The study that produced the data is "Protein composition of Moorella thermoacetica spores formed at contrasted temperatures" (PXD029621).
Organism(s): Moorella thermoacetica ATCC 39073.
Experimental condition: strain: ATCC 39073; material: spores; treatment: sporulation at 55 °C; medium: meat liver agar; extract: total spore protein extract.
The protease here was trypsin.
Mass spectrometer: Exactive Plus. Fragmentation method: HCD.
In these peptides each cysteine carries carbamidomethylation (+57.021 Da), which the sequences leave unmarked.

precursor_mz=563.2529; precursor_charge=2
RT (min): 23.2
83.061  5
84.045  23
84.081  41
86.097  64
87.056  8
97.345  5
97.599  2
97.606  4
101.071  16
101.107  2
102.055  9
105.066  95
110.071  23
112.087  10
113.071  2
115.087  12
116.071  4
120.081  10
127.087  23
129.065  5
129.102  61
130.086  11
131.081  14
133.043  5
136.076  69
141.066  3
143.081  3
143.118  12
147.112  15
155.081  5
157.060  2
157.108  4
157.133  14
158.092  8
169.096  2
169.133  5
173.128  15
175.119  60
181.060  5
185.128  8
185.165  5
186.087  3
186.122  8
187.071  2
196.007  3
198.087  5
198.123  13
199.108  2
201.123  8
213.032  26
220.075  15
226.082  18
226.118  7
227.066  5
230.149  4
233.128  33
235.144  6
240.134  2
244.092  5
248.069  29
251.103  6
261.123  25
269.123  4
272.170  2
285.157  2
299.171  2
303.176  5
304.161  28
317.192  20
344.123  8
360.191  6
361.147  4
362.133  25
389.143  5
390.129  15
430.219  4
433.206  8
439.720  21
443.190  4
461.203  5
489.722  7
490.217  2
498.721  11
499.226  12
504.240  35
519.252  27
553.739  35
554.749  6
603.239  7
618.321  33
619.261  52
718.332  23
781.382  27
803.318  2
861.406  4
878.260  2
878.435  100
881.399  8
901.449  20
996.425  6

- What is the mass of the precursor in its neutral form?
  From (m/z − 1.00728) × 2 we get 1124.491 Da.

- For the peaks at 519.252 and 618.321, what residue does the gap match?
  Between the peaks lies a gap of 99.069, matching valine (V), for which the residue mass is 99.068.

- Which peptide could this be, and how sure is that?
  SCPYVSDAAR
Estimated confidence: 0.95

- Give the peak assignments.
  m/z 175.119: y1+
m/z 317.192: y3+
m/z 519.252: y5+
m/z 618.321: y6+
m/z 781.382: y7+
m/z 878.435: y8+
m/z 439.720: y8++
m/z 248.069: b2+
m/z 157.108: y1-H2O+
m/z 158.092: y1-NH3+
m/z 861.406: y8-NH3+
m/z 220.075: a2+
m/z 360.191: int(PYV)
m/z 112.087: imm(R-NH3)
m/z 133.043: imm(C(cam))
m/z 136.076: imm(Y)
Another precursor seems to contribute: QDYVDAEER, 2+, precursor 562.75. Ions: b2+ 244.092, y2+ 304.161, y3+ 433.206, y4+ 504.240, y6+ 718.332, y7+ 881.399, y8+ 996.425